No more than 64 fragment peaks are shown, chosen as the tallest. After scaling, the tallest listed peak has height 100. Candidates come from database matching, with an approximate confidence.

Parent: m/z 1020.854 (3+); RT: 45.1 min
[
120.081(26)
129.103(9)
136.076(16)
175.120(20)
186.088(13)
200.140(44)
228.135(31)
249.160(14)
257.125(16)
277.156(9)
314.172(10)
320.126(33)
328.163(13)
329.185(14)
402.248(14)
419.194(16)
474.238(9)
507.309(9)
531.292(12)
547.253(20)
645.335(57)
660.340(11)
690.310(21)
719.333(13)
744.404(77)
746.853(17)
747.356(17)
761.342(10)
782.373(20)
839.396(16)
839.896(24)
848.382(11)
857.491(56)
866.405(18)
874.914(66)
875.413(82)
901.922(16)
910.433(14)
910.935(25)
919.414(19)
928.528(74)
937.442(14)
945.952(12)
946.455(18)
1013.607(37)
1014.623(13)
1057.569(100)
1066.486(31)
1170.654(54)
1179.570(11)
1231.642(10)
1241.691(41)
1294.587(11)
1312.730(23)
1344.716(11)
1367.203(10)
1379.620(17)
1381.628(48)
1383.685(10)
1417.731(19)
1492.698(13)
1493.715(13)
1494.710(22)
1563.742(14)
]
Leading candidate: NITYENTEREELANAAAIEAIVNENIR
How sure: near certain, 99%
Alternative assignments: nothing close
Calculated monoisotopic mass: 3059.5160 Da
Matched intensity: 71%
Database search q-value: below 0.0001
Protein match: Response receiver domain-containing protein (DVU_1748, Q72B88)
Residues: 180-206
Species: Nitratidesulfovibrio vulgaris
Fragment assignments: 175.120 -> y1 | 402.248 -> y3 | 531.292 -> y4 | 645.335 -> y5 | 744.404 -> y6 | 857.491 -> y7 | 928.528 -> y8 | 1057.569 -> y9 | 1170.654 -> y10 | 1241.691 -> y11 | 1312.730 -> y12 | 228.135 -> b2 | 329.185 -> b3 | 1379.620 -> b11 | 690.310 -> b11^2 | 1492.698 -> b12 | 746.853 -> b12^2 | 1563.742 -> b13 | 782.373 -> b13^2 | 839.396 -> b14^2 | 874.914 -> b15^2 | 910.433 -> b16^2 | 945.952 -> b17^2 | 474.238 -> b4-18 | 866.405 -> b15-17^2 | 901.922 -> b16-17^2 | 937.442 -> b17-17^2 | 200.140 -> a2 | 186.088 -> int AN | 257.125 -> int ANA | 314.172 -> int ELA | 328.163 -> int ANAA | 136.076 -> immonium Y | 747.356 -> b12^2+i | 839.896 -> b14^2+i | 875.413 -> b15^2+i | 910.935 -> b16^2+i | 946.455 -> b17^2+i

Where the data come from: Species listed for the study: Nitratidesulfovibrio vulgaris str. Hildenborough and Methanococcus maripaludis S2. Experimental condition: material: whole cells; medium: CCMA medium, anaerobic, 37 °C; time: stationary phase. Protein digestion was performed with trypsin. Instrument: Orbitrap Exploris 480, HCD.